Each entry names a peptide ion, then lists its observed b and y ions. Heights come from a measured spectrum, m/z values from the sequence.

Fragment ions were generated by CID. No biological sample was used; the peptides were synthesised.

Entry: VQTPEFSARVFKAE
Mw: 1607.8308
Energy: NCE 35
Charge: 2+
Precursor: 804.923
Mz: [228.134, 329.182, 347.193, 426.235, 454.253, 494.261, 508.762, 527.788, 555.277, 558.296, 592.309, 593.329, 631.830, 640.835, 691.359, 695.878, 702.346, 731.396, 749.430, 755.388, 789.378, 820.468, 860.415, 907.500, 1016.516, 1054.568, 1115.584, 1183.611, 1262.653, 1280.663, 1381.711, 1390.748, 1461.785, 1509.770]
rel_int: [2, 13, 8, 1, 1, 6, 1, 4, 2, 6, 2, 3, 4, 79, 90, 12, 2, 100, 7, 6, 2, 8, 1, 19, 6, 23, 16, 6, 28, 80, 29, 2, 1, 1]
annotation: ["b2", "b3", "y3", "b4", "y8^2+", "y4", "b9^2+", "y9^2+", "b5", "b10^2+", "y10^2+", "y5", "b11^2+", "y11^2+", "y12^2+", "b12^2+", "b6", "b13^2+", "y6", "y13^2+", "b7", "y7", "b8", "y8", "b9", "y9", "b10", "y10", "b11", "y11", "y12", "b12", "b13", "y13"]

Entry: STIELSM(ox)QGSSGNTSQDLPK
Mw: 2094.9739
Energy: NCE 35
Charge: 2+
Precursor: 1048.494
Mz: [357.250, 431.214, 472.277, 544.298, 567.275, 600.335, 631.330, 687.367, 733.333, 776.849, 778.365, 788.415, 833.391, 897.912, 902.458, 906.424, 954.454, 959.479, 963.445, 1050.477, 1133.543, 1137.509, 1190.565, 1194.531, 1308.574, 1318.623, 1409.621, 1465.659, 1496.653, 1552.691, 1624.712, 1665.775, 1739.739, 1794.817, 1852.823, 1949.876]
rel_int: [13, 5, 18, 8, 1, 12, 4, 29, 3, 6, 8, 31, 24, 23, 18, 23, 18, 64, 17, 1, 31, 13, 100, 7, 17, 36, 19, 29, 7, 60, 11, 10, 23, 1, 76, 1]
annotation: ["y3", "b4", "y4", "b5", "y11^2+", "y5", "b6", "y6", "y14^2+", "y15^2+", "b7", "y7", "y16^2+", "y17^2+", "y8", "b8", "y18^2+", "y9", "b9", "b10", "y11", "b11", "y12", "b12", "b13", "y13", "b14", "y14", "b15", "y15", "b16", "y16", "b17", "y17", "b18", "b19"]

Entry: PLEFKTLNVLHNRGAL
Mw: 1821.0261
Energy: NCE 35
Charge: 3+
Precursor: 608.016
Mz: [203.139, 211.144, 260.160, 265.656, 308.179, 334.185, 340.187, 390.727, 415.245, 416.262, 440.262, 472.266, 487.255, 497.283, 521.800, 530.305, 553.825, 615.350, 646.872, 667.363, 668.396, 703.893, 716.398, 741.931, 780.448, 781.944, 806.452, 810.454, 829.482, 845.973, 862.994, 879.516, 943.525, 993.559, 1042.593, 1106.643, 1155.677, 1292.736]
rel_int: [1, 9, 7, 1, 1, 13, 5, 10, 4, 2, 5, 9, 10, 11, 16, 20, 7, 2, 7, 40, 32, 5, 3, 53, 18, 9, 100, 8, 3, 33, 13, 3, 3, 2, 4, 1, 3, 1]
annotation: ["y2", "b2", "y3", "y5^2+", "b5^2+", "y6^2+", "b3", "y7^2+", "b7^2+", "y4", "y8^2+", "b8^2+", "b4", "y9^2+", "b9^2+", "y5", "y10^2+", "b5", "b11^2+", "y6", "y12^2+", "b12^2+", "b6", "y13^2+", "y7", "b13^2+", "y14^2+", "b14^2+", "b7", "b15^2+", "y15^2+", "y8", "b8", "y9", "b9", "y10", "b10", "b11"]

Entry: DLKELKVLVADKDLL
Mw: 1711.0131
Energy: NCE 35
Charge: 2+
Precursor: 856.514
Mz: [245.186, 357.213, 360.213, 387.224, 470.297, 486.256, 488.308, 493.300, 555.350, 557.348, 599.340, 603.335, 612.864, 674.372, 676.911, 678.411, 727.435, 734.424, 742.458, 773.440, 790.967, 799.000, 826.503, 886.524, 939.587, 985.593, 1038.656, 1109.693, 1113.688, 1224.720, 1226.772, 1352.815, 1355.814, 1467.842, 1483.909, 1580.926, 1596.994]
rel_int: [1, 3, 1, 1, 2, 6, 7, 1, 1, 1, 8, 7, 5, 13, 18, 2, 6, 21, 10, 12, 100, 32, 12, 8, 12, 8, 20, 9, 9, 14, 6, 2, 4, 1, 1, 1, 1]
annotation: ["y2", "b3", "y3", "y7^2+", "b8^2+", "b4", "y4", "y9^2+", "b10^2+", "y10^2+", "b5", "y5", "b11^2+", "y6", "b12^2+", "y12^2+", "b6", "b13^2+", "y13^2+", "y7", "b14^2+", "y14^2+", "b7", "y8", "b8", "y9", "b9", "b10", "y10", "b11", "y11", "b12", "y12", "b13", "y13", "b14", "y14"]